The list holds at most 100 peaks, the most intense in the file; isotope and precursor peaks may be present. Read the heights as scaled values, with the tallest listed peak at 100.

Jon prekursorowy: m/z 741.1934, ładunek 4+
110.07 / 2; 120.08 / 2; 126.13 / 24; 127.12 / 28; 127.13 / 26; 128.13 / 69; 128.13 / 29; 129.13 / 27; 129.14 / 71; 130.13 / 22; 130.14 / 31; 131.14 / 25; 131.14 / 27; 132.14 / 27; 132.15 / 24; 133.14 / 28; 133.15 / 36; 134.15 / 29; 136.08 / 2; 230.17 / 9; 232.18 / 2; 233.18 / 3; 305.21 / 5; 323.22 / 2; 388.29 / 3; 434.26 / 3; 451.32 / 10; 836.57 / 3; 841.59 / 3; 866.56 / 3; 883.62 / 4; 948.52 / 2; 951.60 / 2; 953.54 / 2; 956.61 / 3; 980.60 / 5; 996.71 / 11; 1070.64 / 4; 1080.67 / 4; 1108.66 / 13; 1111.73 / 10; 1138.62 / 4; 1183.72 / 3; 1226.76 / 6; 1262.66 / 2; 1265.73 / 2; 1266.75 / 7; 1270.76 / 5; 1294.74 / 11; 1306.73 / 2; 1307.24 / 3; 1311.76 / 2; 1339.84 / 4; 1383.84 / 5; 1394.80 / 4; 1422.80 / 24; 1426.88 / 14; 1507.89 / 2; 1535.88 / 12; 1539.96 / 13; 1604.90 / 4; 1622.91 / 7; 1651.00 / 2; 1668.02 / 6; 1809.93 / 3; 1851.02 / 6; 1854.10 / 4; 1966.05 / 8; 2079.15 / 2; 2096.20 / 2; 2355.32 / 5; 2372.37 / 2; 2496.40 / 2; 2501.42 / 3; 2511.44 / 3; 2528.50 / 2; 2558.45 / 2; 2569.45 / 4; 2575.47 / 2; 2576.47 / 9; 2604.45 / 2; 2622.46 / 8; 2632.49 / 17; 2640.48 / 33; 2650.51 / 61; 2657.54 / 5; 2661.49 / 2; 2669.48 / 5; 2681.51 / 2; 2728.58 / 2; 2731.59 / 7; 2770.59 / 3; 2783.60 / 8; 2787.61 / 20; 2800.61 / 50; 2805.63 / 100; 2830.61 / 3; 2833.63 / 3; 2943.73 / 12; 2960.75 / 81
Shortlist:
1. (tmtpro)-EK(tmtpro)NQWQLSLDDLK(tmtpro)K(tmtpro), 0.99
Chemical formula: C109[13C]28H225N25[15N]8O37
Monoisotopic mass: 2960.7441 Da
Precursor error: +0.1 ppm
Cleavages seen: 13 of 13
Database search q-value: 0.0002
Protein: 2',3'-cyclic-nucleotide 3'-phosphodiesterase (Cnp, P13233)
Protein's organism: Rattus norvegicus
Measured neutral mass: 2960.744 Da
Order not shown by the fragments: none
Peaks accounted for: 126.13 reporter ion, 127.12 reporter ion, 127.13 reporter ion, 128.13 reporter ion, 128.13 reporter ion, 129.13 reporter ion, 129.14 reporter ion, 130.13 reporter ion, 130.14 reporter ion, 131.14 reporter ion, 131.14 reporter ion, 132.14 reporter ion, 132.15 reporter ion, 133.14 reporter ion, 133.15 reporter ion, 134.15 reporter ion, 305.21 whole tag, 434.26 b1, 451.32 y1, 866.56 b2, 883.62 y2, 980.60 b3, 996.71 y3, 1080.67 a4, 1108.66 b4, 1111.73 y4, 1226.76 y5, 1266.75 a5, 1294.74 b5, 1339.84 y6, 1394.80 a6, 1422.80 b6, 1426.88 y7, 1507.89 a7, 1535.88 b7, 1539.96 y8, 1604.90 b8-H2O, 1622.91 b8, 1651.00 y9-NH3, 1668.02 y9, 1851.02 b10, 1854.10 y10, 1966.05 b11, 2079.15 b12, 2096.20 y12, 2511.44 b13, 2528.50 y13

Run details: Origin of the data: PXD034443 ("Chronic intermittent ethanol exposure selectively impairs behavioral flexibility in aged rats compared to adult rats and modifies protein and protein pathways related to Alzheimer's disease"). Sample origin: Rattus norvegicus. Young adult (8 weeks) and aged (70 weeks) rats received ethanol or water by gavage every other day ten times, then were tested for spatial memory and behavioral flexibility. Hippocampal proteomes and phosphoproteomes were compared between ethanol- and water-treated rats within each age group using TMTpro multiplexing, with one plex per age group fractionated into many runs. Conditions of this sample: material: hippocampus; time: young adult (8 weeks old at start); tmt mix: ethanol gavage and water gavage rats; fraction: 13. For digestion, trypsin was used. Source instrument: Q Exactive HF.